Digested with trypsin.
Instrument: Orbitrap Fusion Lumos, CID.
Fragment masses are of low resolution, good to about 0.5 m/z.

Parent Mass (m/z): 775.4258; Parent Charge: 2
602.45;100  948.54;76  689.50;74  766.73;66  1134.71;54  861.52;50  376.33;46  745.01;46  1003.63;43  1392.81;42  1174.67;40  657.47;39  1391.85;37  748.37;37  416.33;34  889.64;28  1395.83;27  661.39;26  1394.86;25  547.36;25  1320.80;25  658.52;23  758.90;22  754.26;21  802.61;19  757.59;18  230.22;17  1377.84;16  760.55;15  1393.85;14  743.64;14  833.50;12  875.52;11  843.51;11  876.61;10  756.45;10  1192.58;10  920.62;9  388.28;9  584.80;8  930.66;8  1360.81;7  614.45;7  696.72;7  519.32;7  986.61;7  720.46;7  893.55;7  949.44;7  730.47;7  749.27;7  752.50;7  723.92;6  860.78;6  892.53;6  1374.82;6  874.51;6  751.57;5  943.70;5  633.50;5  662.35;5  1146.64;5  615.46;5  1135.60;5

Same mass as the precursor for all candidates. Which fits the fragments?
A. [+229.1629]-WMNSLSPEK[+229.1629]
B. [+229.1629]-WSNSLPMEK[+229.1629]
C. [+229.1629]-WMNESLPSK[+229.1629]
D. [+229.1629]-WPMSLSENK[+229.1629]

A = [+229.1629]-WMNSLSPEK[+229.1629].

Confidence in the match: secure, 99%
Fragment assignments: y1 376.33 | y3 602.45 | y4 689.50 | y5 802.61 | y6 889.64 | y7 1003.63 | y8 1134.71 | b1 416.33 | b2 547.36 | b3 661.39 | b4 748.37 | b5 861.52 | b6 948.54 | b8 1174.67 | y7-NH3 986.61 | b4-H2O 730.47 | b5-H2O 843.51 | b6-H2O 930.66 | a1 388.28 | a2 519.32 | a3 633.50 | a4 720.46 | a5 833.50 | a8 1146.64 | parent-H2O²⁺ 766.73 | b3+i 662.35 | b4+i 749.27 | b6+i 949.44 | y8+i 1135.60